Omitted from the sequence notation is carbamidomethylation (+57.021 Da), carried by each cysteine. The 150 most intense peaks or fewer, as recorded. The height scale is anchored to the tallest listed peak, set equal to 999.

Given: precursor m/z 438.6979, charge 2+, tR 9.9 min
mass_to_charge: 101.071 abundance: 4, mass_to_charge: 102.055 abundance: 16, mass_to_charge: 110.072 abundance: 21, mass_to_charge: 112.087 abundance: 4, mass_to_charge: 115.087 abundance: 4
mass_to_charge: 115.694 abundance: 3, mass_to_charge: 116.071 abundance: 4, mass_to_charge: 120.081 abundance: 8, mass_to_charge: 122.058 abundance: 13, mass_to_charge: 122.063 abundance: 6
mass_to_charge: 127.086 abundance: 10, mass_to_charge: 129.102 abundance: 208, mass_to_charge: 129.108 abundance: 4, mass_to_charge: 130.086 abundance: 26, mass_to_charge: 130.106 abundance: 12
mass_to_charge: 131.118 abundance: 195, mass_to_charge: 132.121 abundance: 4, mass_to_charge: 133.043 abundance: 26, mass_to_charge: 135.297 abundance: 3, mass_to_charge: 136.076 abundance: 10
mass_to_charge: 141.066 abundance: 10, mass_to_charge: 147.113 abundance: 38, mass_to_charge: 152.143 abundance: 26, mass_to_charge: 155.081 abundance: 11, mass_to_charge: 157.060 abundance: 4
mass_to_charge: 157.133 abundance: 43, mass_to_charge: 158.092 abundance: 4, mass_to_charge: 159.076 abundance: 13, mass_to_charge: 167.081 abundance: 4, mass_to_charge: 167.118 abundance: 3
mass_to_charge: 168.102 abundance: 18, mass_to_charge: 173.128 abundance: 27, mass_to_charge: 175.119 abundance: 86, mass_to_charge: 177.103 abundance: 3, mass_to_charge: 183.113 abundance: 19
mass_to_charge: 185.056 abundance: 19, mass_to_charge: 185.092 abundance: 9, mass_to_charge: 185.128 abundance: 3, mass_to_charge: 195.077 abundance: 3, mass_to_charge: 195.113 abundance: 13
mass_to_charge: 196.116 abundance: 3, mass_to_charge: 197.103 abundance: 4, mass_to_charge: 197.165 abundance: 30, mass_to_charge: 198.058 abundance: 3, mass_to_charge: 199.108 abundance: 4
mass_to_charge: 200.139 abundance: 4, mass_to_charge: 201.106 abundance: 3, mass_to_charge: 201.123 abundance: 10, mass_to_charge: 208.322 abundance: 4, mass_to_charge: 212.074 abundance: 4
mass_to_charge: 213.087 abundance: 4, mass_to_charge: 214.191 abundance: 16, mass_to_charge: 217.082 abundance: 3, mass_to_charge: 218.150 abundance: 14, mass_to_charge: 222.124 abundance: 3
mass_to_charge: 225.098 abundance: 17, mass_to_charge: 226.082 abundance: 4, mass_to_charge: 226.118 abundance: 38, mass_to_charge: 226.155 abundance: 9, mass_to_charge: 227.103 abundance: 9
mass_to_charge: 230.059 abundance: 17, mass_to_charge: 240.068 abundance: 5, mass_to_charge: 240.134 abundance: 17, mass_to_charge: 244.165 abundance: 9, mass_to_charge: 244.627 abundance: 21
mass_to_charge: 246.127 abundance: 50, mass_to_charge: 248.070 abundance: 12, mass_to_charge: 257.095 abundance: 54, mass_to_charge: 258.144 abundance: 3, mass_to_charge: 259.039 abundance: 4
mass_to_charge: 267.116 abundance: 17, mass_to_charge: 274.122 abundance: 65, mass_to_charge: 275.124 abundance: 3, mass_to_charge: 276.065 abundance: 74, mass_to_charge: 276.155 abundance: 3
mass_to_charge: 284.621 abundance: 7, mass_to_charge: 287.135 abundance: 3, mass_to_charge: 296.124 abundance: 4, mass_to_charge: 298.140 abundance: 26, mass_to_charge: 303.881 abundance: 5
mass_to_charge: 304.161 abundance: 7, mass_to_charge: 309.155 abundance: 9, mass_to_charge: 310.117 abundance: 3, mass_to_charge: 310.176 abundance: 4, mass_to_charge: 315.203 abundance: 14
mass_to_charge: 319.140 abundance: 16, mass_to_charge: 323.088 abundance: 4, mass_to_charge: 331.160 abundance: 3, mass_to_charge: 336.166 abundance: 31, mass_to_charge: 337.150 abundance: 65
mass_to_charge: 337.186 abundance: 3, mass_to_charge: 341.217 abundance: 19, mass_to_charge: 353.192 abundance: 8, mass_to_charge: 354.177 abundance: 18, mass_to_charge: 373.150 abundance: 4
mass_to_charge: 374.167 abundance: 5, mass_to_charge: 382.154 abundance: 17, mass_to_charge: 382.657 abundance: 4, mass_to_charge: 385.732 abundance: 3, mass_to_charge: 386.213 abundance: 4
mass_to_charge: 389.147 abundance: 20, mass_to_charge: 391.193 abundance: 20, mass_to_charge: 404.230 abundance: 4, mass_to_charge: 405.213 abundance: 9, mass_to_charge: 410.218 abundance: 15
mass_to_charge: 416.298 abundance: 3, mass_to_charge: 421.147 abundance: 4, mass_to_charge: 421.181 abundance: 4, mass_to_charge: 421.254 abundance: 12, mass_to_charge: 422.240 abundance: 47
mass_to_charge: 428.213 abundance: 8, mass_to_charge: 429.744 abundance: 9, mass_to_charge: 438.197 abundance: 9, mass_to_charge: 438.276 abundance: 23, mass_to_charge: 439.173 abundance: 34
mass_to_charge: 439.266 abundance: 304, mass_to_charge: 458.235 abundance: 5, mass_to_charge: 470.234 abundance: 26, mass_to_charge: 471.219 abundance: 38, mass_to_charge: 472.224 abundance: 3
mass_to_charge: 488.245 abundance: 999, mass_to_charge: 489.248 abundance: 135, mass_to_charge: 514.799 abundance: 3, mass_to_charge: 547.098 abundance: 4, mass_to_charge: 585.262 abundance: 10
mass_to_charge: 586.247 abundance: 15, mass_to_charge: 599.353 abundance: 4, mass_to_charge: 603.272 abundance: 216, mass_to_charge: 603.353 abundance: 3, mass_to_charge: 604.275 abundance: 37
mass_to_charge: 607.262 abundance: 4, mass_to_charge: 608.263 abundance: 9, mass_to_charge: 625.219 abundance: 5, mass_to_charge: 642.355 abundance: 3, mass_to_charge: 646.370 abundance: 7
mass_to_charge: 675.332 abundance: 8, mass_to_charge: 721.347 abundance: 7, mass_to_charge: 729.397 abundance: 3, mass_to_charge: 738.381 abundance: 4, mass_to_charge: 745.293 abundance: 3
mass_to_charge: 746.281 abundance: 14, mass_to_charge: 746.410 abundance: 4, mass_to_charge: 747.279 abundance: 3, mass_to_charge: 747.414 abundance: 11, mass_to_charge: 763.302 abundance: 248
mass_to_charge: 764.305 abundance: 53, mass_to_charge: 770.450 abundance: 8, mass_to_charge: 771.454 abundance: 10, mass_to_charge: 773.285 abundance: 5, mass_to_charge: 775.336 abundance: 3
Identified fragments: 175.119 y1, 304.161 y2, 391.193 y3, 488.245 y4, 244.627 y4 2+, 603.272 y5, 763.302 y6, 382.154 y6 2+, 274.122 b2, 389.147 b3, 158.092 y1-NH3, 287.135 y2-NH3, 374.167 y3-NH3, 470.234 y4-H2O, 471.219 y4-NH3, 585.262 y5-H2O, 586.247 y5-NH3, 745.293 y6-H2O, 746.281 y6-NH3, 373.150 y6-H2O 2+, 246.127 a2, 167.081 int. PS-H2O, 185.092 int. PS, 213.087 int. DP, 217.082 int. SE, 248.070 int. CD-CO, 276.065 int. CD, 102.055 imm(E), 112.087 imm(R-NH3), 133.043 imm(C(cam)), 275.124 b2 isotope, 382.657 y6 2+ isotope, 472.224 y4-NH3 isotope, 489.248 y4 isotope, 604.275 y5 isotope, 747.279 y6-NH3 isotope, 764.305 y6 isotope
Best candidate: LCDPSER 0.99
Mods: only the fixed ones | Monoisotopic mass: 875.3807 Da | Precursor error: +0.6 ppm | Bond coverage: 6 of 6 | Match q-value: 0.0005 | Organism: Homo sapiens | Order not fixed by the main ion series: none

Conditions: Sample species: Homo sapiens. Conditions of this sample: material: right atrium biopsy; clinical group: mitral valve regurgitation; fraction: 6. Cleavage enzyme: trypsin. Mass spectrometer: Q Exactive. Fragmentation method: HCD.